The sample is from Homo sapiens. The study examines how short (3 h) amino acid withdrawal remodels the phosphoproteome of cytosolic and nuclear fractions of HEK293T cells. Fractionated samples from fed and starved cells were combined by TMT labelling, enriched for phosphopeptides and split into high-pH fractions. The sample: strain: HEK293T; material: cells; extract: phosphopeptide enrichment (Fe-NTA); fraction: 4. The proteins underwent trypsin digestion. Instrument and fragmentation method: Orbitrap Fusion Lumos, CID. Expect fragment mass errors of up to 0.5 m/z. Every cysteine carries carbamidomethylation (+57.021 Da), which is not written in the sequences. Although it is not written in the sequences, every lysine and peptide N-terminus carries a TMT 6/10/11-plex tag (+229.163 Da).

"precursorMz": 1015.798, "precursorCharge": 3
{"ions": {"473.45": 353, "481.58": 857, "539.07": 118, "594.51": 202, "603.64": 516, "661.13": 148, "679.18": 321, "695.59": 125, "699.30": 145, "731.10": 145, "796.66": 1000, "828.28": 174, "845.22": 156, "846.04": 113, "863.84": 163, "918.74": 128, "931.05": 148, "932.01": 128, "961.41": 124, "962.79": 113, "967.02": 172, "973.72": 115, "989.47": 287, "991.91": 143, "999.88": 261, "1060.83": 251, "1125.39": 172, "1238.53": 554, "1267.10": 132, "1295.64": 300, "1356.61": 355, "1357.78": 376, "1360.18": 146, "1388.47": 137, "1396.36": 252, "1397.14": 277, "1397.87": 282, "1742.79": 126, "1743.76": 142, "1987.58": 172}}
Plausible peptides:
1) EGPGEEHFEDMAS(+79.97)DEDMKPK | 99%
PTMs: phosphorylation on S13; Molecular formula: C118[13C]12H201N27[15N]3O47PS2; Bonds covered: 10 of 19; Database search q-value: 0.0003
Assigned peaks:
473.45 y2+
961.41 y4+
481.58 y4++
539.07 y5++
603.64 y6++
661.13 y7++
1238.53 y16++
1267.10 y17++
699.30 b5+
828.28 b6+
1356.61 b10+
679.18 b10++
695.59 y8-H3PO4++
731.10 y9-H3PO4++
796.66 y10-H3PO4++
918.74 y12-H3PO4++
991.91 y13-H3PO4++
1060.83 y14-H3PO4++
1125.39 y15-H3PO4++
1742.79 b14-H3PO4+
845.22 y17+++ or y10++
1357.78 b10+ isotope
1743.76 b14-H3PO4+ isotope